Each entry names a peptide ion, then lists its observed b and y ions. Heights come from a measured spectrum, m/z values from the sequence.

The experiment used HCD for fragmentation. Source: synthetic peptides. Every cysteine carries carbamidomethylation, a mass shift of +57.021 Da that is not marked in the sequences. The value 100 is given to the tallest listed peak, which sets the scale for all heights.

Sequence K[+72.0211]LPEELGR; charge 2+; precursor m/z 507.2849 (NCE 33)
175.119, 16 [y1]
232.140, 1 [y2]
314.207, 6 [b2]
345.224, 5 [y3]
350.685, 19 [y6^2+]
407.227, 1 [y7^2+]
411.260, 1 [b3]
474.267, 9 [y4]
603.310, 7 [y5]
700.362, 100 [y6]
813.446, 4 [y7]

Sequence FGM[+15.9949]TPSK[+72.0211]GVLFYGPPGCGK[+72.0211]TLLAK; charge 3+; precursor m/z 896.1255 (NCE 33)
147.113, 16 [y1]
205.097, 2 [b2]
218.150, 21 [y2]
331.234, 11 [y3]
352.133, 6 [b3]
444.318, 6 [y4]
447.705, 3 [b8^2+]
453.180, 9 [b4]
497.239, 5 [b9^2+]
510.281, 1 [y9^2+]
545.366, 10 [y5]
553.781, 2 [b10^2+]
635.845, 100 [y12^2+]
745.482, 2 [y6]
802.503, 11 [y7]
837.381, 4 [b7]
894.403, 9 [b8]
993.471, 22 [b9]
1019.555, 8 [y9]
1106.555, 20 [b10]
1253.623, 8 [b11]
1270.682, 50 [y12]
1473.708, 4 [b13]

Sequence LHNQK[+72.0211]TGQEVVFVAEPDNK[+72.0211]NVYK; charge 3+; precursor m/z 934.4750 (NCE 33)
147.113, 16 [y1]
251.150, 6 [b2]
310.176, 13 [y2]
365.193, 3 [b3]
409.245, 3 [y3]
490.251, 10 [b8^2+]
493.252, 8 [b4]
523.287, 9 [y4]
525.267, 27 [y8^2+]
554.773, 65 [b9^2+]
604.307, 27 [b10^2+]
653.841, 17 [b11^2+]
693.368, 23 [b5]
723.404, 5 [y5]
727.375, 7 [b12^2+]
794.416, 14 [b6]
837.446, 14 [y6]
851.437, 6 [b7]
952.473, 8 [y7]
979.496, 14 [b8]
1049.526, 100 [y8]
1108.538, 36 [b9]
1178.569, 19 [y9]
1207.607, 37 [b10]
1249.606, 39 [y10]
1306.675, 28 [b11]
1348.674, 14 [y11]
1453.743, 9 [b12]
1495.743, 13 [y12]
1552.812, 12 [b13]

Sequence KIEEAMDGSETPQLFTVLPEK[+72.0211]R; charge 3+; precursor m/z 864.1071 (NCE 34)
175.119, 14 [y1]
242.186, 2 [b2]
301.169, 6 [y4^2+]
357.711, 2 [y5^2+]
371.229, 3 [b3]
375.235, 23 [y2]
407.245, 3 [y6^2+]
500.271, 3 [b4]
504.278, 4 [y3]
545.740, 1 [b10^2+]
571.309, 5 [b5]
596.264, 3 [b11^2+]
601.330, 100 [y4]
644.790, 2 [b12^2+]
700.401, 2 [y11^2+]
702.349, 6 [b6]
708.819, 3 [b13^2+]
714.414, 58 [y5]
765.361, 5 [b14^2+]
813.483, 37 [y6]
817.376, 11 [b7]
838.895, 1 [b15^2+]
874.398, 4 [b8]
914.531, 56 [y7]
961.430, 6 [b9]
1061.599, 54 [y8]
1090.472, 16 [b10]
1174.683, 19 [y9]
1191.520, 44 [b11]
1302.742, 3 [y10]
1399.794, 9 [y11]
1416.631, 12 [b13]
1529.715, 4 [b14]
1676.784, 1 [b15]

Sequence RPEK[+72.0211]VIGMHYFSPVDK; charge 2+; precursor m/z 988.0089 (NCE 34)
147.113, 18 [y1]
254.161, 10 [b2]
262.140, 50 [y2]
383.204, 11 [b3]
458.261, 100 [y4]
545.293, 36 [y5]
560.800, 59 [b9^2+]
642.332, 43 [b10^2+]
692.361, 13 [y6]
715.866, 26 [b11^2+]
759.382, 32 [b12^2+]
807.909, 15 [b13^2+]
852.494, 11 [b7]
855.425, 15 [y7]
914.956, 20 [b15^2+]
983.534, 51 [b8]
1120.593, 29 [b9]
1283.656, 14 [b10]
1430.725, 22 [b11]
1517.757, 23 [b12]

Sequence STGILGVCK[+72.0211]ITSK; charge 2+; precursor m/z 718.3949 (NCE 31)
147.113, 26 [y1]
189.087, 36 [b2]
234.145, 48 [y2]
246.108, 77 [b3]
335.193, 46 [y3]
359.193, 100 [b4]
448.277, 35 [y4]
472.277, 52 [b5]
529.298, 4 [b6]
539.302, 5 [y9^2+]
628.366, 3 [b7]
648.393, 29 [y5]
674.879, 5 [y12^2+]
788.397, 2 [b8]
907.492, 3 [y7]
964.513, 31 [y8]
1077.597, 2 [y9]

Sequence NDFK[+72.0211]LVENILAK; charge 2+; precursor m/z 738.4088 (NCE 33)
147.113, 19 [y1]
218.150, 31 [y2]
230.077, 65 [b2]
331.234, 26 [y3]
377.146, 55 [b3]
444.318, 6 [y4]
550.340, 6 [y9^2+]
558.361, 17 [y5]
577.262, 23 [b4]
687.404, 40 [y6]
690.346, 8 [b5]
786.472, 72 [y7]
789.414, 5 [b6]
899.556, 100 [y8]
918.457, 2 [b7]
1099.672, 36 [y9]
1246.741, 10 [y10]